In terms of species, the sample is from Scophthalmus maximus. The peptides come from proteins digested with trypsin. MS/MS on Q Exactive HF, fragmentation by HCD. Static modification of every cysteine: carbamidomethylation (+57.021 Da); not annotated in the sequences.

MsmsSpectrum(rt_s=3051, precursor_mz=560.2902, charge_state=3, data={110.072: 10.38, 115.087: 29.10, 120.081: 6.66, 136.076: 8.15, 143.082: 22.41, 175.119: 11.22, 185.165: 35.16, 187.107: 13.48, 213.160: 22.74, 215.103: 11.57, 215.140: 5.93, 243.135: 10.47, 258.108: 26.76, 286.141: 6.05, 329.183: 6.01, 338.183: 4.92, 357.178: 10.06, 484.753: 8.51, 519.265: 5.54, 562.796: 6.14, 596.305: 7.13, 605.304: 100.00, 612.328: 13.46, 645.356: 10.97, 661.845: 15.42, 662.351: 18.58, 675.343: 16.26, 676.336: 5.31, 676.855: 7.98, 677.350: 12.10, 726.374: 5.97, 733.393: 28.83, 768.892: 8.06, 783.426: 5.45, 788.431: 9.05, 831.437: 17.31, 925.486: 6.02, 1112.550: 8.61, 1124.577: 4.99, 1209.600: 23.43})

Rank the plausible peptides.
1. AADVLPGSHWDLLER	0.99

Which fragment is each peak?
110.072 (imm H), 115.087 (a2), 143.082 (b2), 175.119 (y1), 185.165 (internal-VL-28), 187.107 (internal-DV-28), 213.160 (internal-VL), 215.103 (internal-DV), 215.140 (internal-LE-28), 243.135 (internal-LE), 258.108 (b3), 286.141 (internal-ADV), 329.183 (a4), 357.178 (b4), 484.753 (y7^2+), 519.265 (y8-18^2+), 596.305 (y10-18^2+), 605.304 (y10^2+), 645.356 (y5), 661.845 (y11^2+), 662.351 (y11^2+ isotope), 768.892 (y13^2+), 831.437 (y6), 1112.550 (y9), 1209.600 (y10)